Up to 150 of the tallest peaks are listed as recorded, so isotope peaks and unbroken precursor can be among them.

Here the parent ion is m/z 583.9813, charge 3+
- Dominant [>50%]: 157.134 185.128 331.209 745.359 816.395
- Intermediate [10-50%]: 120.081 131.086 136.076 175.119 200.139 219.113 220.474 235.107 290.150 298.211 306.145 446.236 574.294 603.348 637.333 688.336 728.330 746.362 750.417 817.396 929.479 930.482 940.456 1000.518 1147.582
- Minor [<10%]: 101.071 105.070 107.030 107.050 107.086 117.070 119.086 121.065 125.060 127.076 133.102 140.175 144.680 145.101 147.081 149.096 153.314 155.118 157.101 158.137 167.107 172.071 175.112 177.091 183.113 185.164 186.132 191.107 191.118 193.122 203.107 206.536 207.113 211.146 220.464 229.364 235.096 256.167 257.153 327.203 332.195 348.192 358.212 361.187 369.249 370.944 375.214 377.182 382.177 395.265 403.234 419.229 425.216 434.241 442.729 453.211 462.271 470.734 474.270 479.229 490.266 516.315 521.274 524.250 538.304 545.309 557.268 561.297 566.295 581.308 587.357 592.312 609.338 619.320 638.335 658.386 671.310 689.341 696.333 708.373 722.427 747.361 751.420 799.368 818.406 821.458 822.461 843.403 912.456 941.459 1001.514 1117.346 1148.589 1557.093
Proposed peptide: ALLAYAFALAGNQDK(+27.99)R
Estimated confidence: strong
Modified residues: formylation on K15
Formula: C79H124N22O23
Theoretical neutral mass: 1748.9210 Da
Matched intensity: 69%
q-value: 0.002
Protein: Alpha-2-macroglobulin (A2M, P01023)
Observed mass: 1748.922 Da
Residues whose order the peaks leave open: A1-L2, Y5-A6
Explained peaks: {"101.07": "Imm-Q", "120.08": "Imm-F", "136.08": "Imm-Y", "157.13": "a2", "158.14": "a2 isotope", "172.07": "int. GN", "175.12": "y1", "185.13": "b2", "186.13": "b2 isotope", "191.12": "int. AF-CO", "207.11": "int. AY-CO", "219.11": "int. AF", "235.11": "int. AY", "256.17": "int. ALA", "290.15": "int. AFA", "298.21": "b3", "306.15": "int. AYA", "331.21": "y2", "332.20": "int. FAL", "348.19": "int. LAY", "369.25": "b4", "382.18": "int. YAF", "403.23": "int. AFAL", "419.23": "int. LAYA", "446.24": "y3", "453.21": "int. AYAF", "557.27": "y4-NH3", "574.29": "y4", "603.35": "b6", "671.31": "y5-NH3", "688.34": "y5", "689.34": "y5 isotope", "722.43": "a7", "728.33": "y6-NH3", "745.36": "y6", "746.36": "y6 isotope", "747.36": "y6 2nd isotope", "750.42": "b7", "751.42": "b7 isotope", "799.37": "y7-NH3", "816.40": "y7", "817.40": "y7 isotope", "818.41": "y7 2nd isotope", "821.46": "b8", "822.46": "b8 isotope", "912.46": "y8-NH3", "929.48": "y8", "930.48": "y8 isotope", "1000.52": "y9", "1001.51": "y9 isotope", "1147.58": "y10", "1148.59": "y10 isotope"}

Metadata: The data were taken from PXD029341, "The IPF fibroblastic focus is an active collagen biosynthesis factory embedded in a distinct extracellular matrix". The material is from Homo sapiens. Sample details: material: lung tissue, laser capture microdissected; clinical group: idiopathic pulmonary fibrosis. Digest: trypsin. For these measurements the instrument was Q Exactive HF and fragmentation was done by HCD.